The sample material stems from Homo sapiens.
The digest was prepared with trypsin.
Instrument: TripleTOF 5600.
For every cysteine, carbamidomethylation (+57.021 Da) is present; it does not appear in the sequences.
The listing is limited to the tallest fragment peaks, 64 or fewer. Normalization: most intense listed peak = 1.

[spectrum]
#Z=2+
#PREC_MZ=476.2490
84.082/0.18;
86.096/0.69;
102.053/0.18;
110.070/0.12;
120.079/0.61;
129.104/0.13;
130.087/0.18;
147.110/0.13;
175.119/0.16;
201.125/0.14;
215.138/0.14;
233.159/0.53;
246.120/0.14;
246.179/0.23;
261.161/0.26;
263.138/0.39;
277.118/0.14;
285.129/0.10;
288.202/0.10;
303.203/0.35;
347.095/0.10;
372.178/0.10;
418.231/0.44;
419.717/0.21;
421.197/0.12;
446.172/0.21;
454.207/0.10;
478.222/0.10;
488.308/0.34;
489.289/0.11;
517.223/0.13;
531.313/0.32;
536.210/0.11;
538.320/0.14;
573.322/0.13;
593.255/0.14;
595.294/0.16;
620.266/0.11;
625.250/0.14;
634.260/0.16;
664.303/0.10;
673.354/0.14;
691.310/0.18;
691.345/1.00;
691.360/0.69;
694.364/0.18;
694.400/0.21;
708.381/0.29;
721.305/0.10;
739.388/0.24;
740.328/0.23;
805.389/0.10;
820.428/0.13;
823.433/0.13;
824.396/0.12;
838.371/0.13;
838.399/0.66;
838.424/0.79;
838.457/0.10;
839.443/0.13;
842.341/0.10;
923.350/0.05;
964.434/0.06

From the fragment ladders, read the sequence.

Taking the precursor at m/z 476.2490 with its charge of 2+, we get a neutral mass of 950.483 Da.

The y series is read from the C-terminus and starts from water plus a proton (19.018):
y2 246.179: +227.161 = possibly K + V (order not shown)
y3 303.203: +57.024 = G
y4 418.231: +115.028 = D
y5 531.313: +113.082 = L/I
y6 691.345: +160.032 = C(+57.02)
y7 838.424: +147.079 = F
The last y ion falls 113.07 short of MH+, which corresponds to L/I

b series, read from the N-terminus, beginning at a proton (1.007):
b2 261.161: +260.154 = possibly F + L/I (order not shown)
b3 421.197: +160.036 = C(+57.02)
b? 805.389: +384.192 = residues not identified by this step
Last b -> MH+ - H2O (whole peptide): 128.09 = K

b 805.389 plus y 246.179 differs from the neutral mass plus two protons by 99.07 = V

Spectrum assigned to IFCLDGVK (calc. 950.490 Da). These steps cannot tell L from I.

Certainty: 99%
What each peak is: 246.179 -> y(2) | 303.203 -> y(3) | 418.231 -> y(4) | 531.313 -> y(5) | 691.345 -> y(6) | 838.424 -> y(7) | 419.717 -> y(7)²⁺ | 261.161 -> b(2) | 421.197 -> b(3) | 805.389 -> b(7) | 129.104 -> y(1)-H2O | 130.087 -> y(1)-NH3 | 446.172 -> int CLDG | 86.096 -> immonium L/I | 120.079 -> immonium F